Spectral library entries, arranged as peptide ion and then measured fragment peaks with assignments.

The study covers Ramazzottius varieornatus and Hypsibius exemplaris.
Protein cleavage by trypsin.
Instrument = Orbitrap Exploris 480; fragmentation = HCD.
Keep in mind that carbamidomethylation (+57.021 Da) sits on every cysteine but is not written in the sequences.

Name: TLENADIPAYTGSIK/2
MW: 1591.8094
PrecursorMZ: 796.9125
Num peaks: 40
186.087 28 internal-NA
187.144 529 a2
215.139 246 b2
226.082 44 internal-EN-18
243.133 27 internal-LE
244.093 50 internal-EN
269.124 21
297.118 33
301.115 34 internal-NAD
332.160 25 internal-PAY
344.182 60 b3
404.252 52 y4
412.146 67
413.134 33
430.158 52 internal-ENAD
458.225 36 b4
505.297 85 y5
512.236 36 b5-17
515.247 26
529.262 50 b5
543.241 24
559.249 29
577.262 33 internal-PAYTGS
609.252 25
627.263 54 b6-17
644.288 67 b6
668.362 77 y6
672.336 56
739.392 42 y7
757.374 21 b7
818.438 37 y8-18
836.452 999 y8
949.535 156 y9
1064.564 253 y10
1135.602 126 y11
1249.641 168 y12
1250.628 63
1360.673 22 y13-18
1361.645 43
1378.686 114 y13
Confidence: very strong, 99%